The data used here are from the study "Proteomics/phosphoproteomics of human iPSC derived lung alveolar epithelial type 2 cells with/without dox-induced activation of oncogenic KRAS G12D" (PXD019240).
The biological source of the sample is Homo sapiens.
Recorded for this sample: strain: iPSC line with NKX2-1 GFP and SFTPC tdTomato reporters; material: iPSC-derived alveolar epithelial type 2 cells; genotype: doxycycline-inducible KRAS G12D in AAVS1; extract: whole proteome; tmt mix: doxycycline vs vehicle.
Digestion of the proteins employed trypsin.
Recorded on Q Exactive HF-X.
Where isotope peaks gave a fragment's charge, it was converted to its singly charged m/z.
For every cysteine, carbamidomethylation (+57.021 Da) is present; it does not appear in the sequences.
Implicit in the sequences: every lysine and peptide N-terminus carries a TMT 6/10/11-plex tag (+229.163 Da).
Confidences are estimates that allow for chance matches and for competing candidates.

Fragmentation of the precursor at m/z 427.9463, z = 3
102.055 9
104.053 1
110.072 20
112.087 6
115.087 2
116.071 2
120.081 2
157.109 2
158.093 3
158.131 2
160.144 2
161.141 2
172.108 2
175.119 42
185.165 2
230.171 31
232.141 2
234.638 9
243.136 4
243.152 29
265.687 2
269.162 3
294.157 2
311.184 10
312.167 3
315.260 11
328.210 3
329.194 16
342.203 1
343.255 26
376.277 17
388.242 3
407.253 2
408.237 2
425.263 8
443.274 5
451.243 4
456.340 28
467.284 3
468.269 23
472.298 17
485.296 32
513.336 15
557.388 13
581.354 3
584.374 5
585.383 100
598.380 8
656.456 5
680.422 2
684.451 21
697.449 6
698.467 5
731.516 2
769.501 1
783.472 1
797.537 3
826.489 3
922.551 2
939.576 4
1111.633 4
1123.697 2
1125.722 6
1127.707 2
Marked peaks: 175.119 -> y(1), 388.242 -> y(3), 485.296 -> y(4), 243.152 -> y(4) 2+, 598.380 -> y(5), 697.449 -> y(6), 826.489 -> y(7), 939.576 -> y(8), 343.255 -> b(1), 456.340 -> b(2), 585.383 -> b(3), 684.451 -> b(4), 797.537 -> b(5), 157.109 -> y(1)-H2O, 158.093 -> y(1)-NH3, 467.284 -> y(4)-H2O, 468.269 -> y(4)-NH3, 234.638 -> y(4)-NH3 2+, 581.354 -> y(5)-NH3, 680.422 -> y(6)-NH3, 922.551 -> y(8)-NH3, 315.260 -> a(1), 557.388 -> a(3), 656.456 -> a(4), 243.136 -> int(LE), 311.184 -> int(PGR), 342.203 -> int(LEV), 102.055 -> imm E, 112.087 -> imm R-NH3, 230.171 -> tag ion
ID: ILEVLPGRR
Assignment confidence: firm
Mods: only the fixed ones | Chemical formula: C55[13C]4H105N16[15N]O14 | Error: +3.1 ppm | Intensity explained: 73% | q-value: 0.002 | Source protein: rRNA methyltransferase 2, mitochondrial (MRM2, Q9UI43) | Location: 139-147 | Species: Homo sapiens | Measured neutral mass: 1280.817 Da